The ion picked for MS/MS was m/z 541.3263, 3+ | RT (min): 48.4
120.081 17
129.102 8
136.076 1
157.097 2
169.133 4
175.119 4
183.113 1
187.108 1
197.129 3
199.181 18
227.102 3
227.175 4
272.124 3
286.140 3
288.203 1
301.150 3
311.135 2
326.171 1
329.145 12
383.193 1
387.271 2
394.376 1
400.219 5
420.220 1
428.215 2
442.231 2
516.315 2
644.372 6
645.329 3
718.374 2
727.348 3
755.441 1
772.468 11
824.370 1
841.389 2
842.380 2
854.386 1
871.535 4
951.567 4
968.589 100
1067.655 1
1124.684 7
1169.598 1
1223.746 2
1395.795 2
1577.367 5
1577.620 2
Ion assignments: y8 968.589, a2 199.181, int. GDVG 329.145, y6 772.468, int. VG-CO 129.102, y10 1124.684, y5 644.372, y1 175.119, y7 871.535, b2 227.175, int. VP-CO 169.133, y8-NH3 951.567, int. GDV 272.124, int. LGD 286.140, int. VP 197.129, y3 387.271, y4 516.315, y11 1223.746, y13 1395.795, int. VG 157.097, y2 288.203, y9 1067.655, y6-NH3 755.441
Call: ILGDVGVPVKQEVLR - 99%
Modified residues: none
Molecular formula: C73H128N20O21
Precursor error: +0.5 ppm
Observed mass: 1620.957 Da
Order not shown by the fragments: G3-D4

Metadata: Source species: Schistosoma mansoni. Sample conditions: material: esophageal fragment; time: adult, 45 days after mouse infection. The peptides result from digestion with trypsin.